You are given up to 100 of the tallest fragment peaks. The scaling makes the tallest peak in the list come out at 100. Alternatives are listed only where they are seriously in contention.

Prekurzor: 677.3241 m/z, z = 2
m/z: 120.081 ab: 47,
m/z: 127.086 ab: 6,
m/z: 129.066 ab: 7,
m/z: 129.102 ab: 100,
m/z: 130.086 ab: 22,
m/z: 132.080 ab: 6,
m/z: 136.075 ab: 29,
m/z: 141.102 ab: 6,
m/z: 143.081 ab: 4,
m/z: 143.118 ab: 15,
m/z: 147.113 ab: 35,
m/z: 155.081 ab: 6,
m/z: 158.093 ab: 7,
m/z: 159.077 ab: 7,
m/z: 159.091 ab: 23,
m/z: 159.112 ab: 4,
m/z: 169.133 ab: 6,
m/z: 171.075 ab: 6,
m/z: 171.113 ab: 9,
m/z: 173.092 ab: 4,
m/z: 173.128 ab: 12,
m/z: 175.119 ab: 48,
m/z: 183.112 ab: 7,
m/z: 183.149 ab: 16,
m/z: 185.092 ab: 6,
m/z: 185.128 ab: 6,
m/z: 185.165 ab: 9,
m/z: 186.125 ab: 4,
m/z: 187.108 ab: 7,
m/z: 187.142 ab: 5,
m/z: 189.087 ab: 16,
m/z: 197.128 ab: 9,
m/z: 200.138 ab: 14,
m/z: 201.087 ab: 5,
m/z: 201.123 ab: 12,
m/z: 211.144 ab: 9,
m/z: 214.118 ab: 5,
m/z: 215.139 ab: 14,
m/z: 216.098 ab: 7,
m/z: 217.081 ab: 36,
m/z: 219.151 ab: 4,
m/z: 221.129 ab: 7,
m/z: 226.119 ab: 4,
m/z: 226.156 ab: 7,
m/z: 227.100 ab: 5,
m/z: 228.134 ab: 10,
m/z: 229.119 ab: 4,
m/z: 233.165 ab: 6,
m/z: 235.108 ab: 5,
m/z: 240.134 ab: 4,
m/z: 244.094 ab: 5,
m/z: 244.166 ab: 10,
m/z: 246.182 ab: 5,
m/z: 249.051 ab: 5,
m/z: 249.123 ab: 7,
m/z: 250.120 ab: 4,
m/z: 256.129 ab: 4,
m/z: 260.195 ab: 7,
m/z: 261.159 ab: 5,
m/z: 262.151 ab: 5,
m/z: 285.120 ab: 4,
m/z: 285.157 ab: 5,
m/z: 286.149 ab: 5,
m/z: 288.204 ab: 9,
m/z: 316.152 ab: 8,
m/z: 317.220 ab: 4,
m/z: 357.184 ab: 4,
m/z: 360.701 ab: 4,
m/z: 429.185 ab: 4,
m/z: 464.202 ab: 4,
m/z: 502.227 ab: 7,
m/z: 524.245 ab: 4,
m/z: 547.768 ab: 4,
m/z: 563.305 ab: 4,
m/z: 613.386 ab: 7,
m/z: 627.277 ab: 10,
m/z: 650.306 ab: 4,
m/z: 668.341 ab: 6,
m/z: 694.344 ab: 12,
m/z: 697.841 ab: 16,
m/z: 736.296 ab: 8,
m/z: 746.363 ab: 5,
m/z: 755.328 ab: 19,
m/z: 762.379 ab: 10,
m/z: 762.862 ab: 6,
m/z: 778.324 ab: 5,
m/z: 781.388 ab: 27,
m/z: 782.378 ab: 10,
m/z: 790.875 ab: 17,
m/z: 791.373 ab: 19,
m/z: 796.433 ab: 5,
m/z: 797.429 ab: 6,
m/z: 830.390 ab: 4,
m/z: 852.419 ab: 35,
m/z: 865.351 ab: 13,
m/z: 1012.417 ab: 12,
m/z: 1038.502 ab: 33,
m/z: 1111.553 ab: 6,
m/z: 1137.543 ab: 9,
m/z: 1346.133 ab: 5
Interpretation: SEVWASGLYADR
Confidence: confident
Modifications: none
Molecular formula: C60H88N16O20
Error: -1.8 ppm
Backbone bonds with an ion: 7 of 11
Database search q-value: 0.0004
Observed mass: 1352.634 Da
Order not fixed by the main ion series: S1-E2, G7-L8, Y9-D11
Peak identities: {"136.075": "immonium Y", "158.093": "y1-NH3", "159.091": "immonium W", "175.119": "y1", "189.087": "a2", "216.098": "ASG internal", "217.081": "b2", "316.152": "b3", "502.227": "b4", "524.245": "y4", "694.344": "y6", "781.388": "y7", "830.390": "b8", "852.419": "y8", "1038.502": "y9"}

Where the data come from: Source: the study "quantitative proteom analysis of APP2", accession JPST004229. Taxon: Arabidopsis thaliana. Enzyme: trypsin. Measured on Orbitrap Exploris 480 (HCD).